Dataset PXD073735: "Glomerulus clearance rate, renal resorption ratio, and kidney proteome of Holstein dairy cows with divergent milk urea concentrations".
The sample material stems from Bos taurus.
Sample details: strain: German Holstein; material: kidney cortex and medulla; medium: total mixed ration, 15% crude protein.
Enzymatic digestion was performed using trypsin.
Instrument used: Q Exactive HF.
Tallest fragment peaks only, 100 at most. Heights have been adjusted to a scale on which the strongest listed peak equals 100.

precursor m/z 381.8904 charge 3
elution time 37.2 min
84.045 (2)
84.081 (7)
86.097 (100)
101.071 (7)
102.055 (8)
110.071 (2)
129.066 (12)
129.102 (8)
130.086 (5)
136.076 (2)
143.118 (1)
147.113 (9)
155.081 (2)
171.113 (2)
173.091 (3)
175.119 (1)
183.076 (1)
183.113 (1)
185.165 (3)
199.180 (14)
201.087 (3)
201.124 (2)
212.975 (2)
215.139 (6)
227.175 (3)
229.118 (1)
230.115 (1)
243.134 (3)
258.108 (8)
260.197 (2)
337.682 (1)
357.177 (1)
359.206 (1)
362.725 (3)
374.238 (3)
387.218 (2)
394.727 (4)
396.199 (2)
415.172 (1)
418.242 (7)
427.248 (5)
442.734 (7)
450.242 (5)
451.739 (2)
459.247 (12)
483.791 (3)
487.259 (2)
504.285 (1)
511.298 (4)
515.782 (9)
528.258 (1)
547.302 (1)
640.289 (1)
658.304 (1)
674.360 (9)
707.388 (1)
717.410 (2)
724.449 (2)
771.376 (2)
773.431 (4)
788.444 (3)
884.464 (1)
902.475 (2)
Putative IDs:
1. LLEAGRPM(+15.99)IK	almost certain, 99%
Modified residues: oxidation on M8
Elemental formula: C50H90N14O14S
Monoisotopic mass: 1142.6482 Da
Bond coverage: 6 of 9
Taxon: Bos taurus
Order not fixed by the main ion series: G5-R6, P7-M8
Fragment annotation: [(84.045, "E-18 immonium"), (84.081, "K-17 immonium"), (86.097, "L/I immonium"), (101.071, "internal-AG-28"), (102.055, "E immonium"), (129.066, "internal-AG"), (129.102, "y1-18"), (130.086, "y1-17"), (147.113, "y1"), (173.091, "internal-EA-28"), (183.076, "internal-EA-18"), (199.180, "a2"), (201.087, "internal-EA"), (215.139, "internal-LE-28"), (227.175, "b2"), (243.134, "internal-LE"), (258.108, "internal-EAG"), (260.197, "y2"), (359.206, "y6(2+)"), (362.725, "y7-64(2+)"), (394.727, "y7(2+)"), (427.248, "y8-64(2+)"), (442.734, "b8(2+)"), (450.242, "y8-18(2+)"), (459.247, "y8(2+)"), (487.259, "y4-17"), (504.285, "y4"), (717.410, "y6"), (724.449, "y7-64"), (788.444, "y7"), (884.464, "b8")]
Likely also present: IGAEVYHNLK, charge 3, m/z 381.88; its peaks: b2 171.113, y3 374.238, y4 511.298, y5 674.360, y6 773.431, y7 902.475